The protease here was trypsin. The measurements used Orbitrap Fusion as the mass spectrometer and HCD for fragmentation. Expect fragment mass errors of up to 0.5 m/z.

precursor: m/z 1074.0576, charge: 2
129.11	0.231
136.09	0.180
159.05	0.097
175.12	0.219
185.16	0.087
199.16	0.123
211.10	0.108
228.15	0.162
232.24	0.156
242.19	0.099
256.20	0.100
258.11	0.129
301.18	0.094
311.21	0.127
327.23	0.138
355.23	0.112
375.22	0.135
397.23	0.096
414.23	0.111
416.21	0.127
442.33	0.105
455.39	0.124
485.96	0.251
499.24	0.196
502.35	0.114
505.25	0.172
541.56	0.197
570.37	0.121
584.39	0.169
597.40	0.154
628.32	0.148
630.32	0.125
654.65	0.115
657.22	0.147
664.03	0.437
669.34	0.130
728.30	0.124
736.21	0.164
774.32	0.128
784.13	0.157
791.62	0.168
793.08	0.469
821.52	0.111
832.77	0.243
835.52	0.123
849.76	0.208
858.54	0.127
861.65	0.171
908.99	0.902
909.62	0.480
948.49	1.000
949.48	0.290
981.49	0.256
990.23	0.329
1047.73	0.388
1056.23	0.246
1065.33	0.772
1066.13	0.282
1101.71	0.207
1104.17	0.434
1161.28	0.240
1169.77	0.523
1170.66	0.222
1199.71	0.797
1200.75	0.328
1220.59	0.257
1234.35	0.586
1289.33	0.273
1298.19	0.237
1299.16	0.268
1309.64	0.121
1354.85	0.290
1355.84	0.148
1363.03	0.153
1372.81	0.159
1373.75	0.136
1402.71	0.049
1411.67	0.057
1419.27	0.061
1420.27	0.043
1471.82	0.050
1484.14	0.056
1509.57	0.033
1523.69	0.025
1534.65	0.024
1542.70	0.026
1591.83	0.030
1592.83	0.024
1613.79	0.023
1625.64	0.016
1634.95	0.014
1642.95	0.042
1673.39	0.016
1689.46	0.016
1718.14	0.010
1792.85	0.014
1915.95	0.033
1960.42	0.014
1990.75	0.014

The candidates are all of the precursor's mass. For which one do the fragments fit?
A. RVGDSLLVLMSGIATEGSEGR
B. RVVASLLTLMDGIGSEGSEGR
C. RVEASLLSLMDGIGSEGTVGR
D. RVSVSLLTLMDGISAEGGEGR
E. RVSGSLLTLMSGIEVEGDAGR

Chosen: B (RVVASLLTLMDGIGSEGSEGR).

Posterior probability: 95%
Ions assigned: y1 175.12; y2 232.24; y5 505.25; y10 948.49; y13^2+ 654.65; y17^2+ 861.65; y18 1792.85; b2 256.20; b3 355.23; b11 1199.71; b16 1642.95; b19 1915.95; a1 129.11; a2 228.15; a3 327.23; parent-18^2+ 1065.33; y10 isotope 949.48; b11 isotope 1200.75